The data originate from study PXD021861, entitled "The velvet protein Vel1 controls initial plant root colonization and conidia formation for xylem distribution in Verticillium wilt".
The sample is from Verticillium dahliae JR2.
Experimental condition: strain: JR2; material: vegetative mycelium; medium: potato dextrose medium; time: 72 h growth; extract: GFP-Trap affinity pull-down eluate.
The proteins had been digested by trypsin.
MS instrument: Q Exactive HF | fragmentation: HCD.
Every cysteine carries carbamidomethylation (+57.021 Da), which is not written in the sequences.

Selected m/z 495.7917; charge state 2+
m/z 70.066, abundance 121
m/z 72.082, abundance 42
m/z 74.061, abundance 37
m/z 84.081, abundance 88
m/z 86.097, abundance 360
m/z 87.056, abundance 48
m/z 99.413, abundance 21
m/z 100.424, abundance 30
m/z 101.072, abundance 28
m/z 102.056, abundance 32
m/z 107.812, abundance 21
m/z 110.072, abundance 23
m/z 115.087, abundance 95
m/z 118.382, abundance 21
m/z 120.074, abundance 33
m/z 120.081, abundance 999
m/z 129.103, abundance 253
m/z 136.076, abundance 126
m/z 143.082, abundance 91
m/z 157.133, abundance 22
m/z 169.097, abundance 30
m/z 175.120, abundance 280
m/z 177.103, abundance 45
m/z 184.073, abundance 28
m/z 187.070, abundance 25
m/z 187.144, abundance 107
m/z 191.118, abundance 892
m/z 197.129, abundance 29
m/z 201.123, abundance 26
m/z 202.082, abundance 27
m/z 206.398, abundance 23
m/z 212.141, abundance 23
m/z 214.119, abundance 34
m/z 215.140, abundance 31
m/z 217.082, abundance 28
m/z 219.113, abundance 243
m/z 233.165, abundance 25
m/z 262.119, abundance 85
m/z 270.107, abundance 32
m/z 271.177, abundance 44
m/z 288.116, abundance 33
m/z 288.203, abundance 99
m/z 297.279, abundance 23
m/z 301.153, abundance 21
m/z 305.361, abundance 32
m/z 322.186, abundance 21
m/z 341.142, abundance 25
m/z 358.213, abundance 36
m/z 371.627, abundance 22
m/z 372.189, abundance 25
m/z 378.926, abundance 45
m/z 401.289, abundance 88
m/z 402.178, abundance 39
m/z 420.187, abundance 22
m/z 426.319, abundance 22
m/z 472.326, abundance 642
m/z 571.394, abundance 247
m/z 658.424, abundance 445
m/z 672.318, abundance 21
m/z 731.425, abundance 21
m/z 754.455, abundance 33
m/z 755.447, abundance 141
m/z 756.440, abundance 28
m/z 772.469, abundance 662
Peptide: AFNSVALIR (confidence 99%)
Theoretical neutral mass: 989.5658 Da; Precursor mass error: +3.1 ppm; Precursor neutral mass: 989.569 Da; Order taken from the database: A1-F2
Interpreted peaks: 120.081 = imm F | 191.118 = a2 | 772.469 = y7 | 472.326 = y4 | 658.424 = y6 | 86.097 = imm L/I | 175.120 = y1 | 571.394 = y5 | 219.113 = b2 | 755.447 = y7-NH3 | 288.203 = y2 | 401.289 = y3 | 262.119 = int. FN | 87.056 = imm N | 271.177 = y2-NH3 | 72.082 = imm V | 402.178 = b4-H2O | 754.455 = y7-H2O | 184.073 = int. NS-H2O | 202.082 = int. NS | 372.189 = int. NSVA | 420.187 = b4 | 301.153 = int. NSV